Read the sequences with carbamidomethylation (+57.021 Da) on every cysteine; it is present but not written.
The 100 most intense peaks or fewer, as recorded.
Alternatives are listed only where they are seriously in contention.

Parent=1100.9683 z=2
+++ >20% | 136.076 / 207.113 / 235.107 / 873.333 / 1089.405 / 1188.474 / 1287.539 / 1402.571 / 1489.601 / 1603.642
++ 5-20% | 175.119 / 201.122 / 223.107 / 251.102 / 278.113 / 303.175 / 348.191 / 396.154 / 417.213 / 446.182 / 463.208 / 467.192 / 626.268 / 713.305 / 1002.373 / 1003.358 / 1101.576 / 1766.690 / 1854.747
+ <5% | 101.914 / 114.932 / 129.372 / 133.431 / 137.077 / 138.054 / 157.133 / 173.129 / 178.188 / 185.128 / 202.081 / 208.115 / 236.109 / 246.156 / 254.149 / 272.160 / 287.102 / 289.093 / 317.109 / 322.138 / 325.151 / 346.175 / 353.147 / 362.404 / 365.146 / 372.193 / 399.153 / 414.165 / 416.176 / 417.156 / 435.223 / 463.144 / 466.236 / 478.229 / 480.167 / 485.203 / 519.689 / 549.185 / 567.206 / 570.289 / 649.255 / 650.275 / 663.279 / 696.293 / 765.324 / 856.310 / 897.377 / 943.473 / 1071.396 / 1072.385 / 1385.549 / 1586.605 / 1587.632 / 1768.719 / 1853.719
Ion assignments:
y1+ +R 175.119
y2+ +A 246.156
y3+ +G 303.175
y4+ +C 463.208
y5+ +Y 626.268
y6+ +S 713.305
y7+ +C 873.333
y8+ +E 1002.373
y9+ +S 1089.405
y10+ +V 1188.474
y11+ +V 1287.539
y12+ +D 1402.571
y13+ +S 1489.601
y14+ +N 1603.642
y15+ +Y 1766.690
y16+ +S 1853.719
b2+ +YA 235.107
b3+ +L 348.191
b4+ +S 435.223
y4-NH3+ 446.182
y7-NH3+ 856.310
y9-H2O+ 1071.396
y9-NH3+ 1072.385
y12-NH3+ 1385.549
y14-NH3+ 1586.605
b4-H2O+ 417.213
a2+ 207.113
internal AL-CO 157.133
internal LS-CO 173.129
internal AL 185.128
internal LS 201.122
internal NS 202.081
internal SY-CO 223.107
internal SY 251.102
internal ALS-H2O 254.149
internal ALS 272.160
internal YN 278.113
internal NSD 317.109
internal SYN 365.146
internal NSDV 416.176
internal LSYN 478.229
immonium Y 136.076
immonium Y isotope 137.077
a2+ isotope 208.115
b2+ isotope 236.109
Peptide matches:
* YALSYNSDVVSECSYCGAR [near certain]
Chemical formula: C92H137N25O34S2; Explained intensity: 84%; Bond coverage: 17 of 18; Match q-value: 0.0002; Precursor neutral mass: 2199.922 Da

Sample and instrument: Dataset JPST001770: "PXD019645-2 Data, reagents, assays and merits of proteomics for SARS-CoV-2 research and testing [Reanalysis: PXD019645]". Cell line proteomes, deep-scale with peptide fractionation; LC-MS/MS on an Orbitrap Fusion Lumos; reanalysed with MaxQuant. Digestion: trypsin. MS/MS acquired on Orbitrap Fusion Lumos.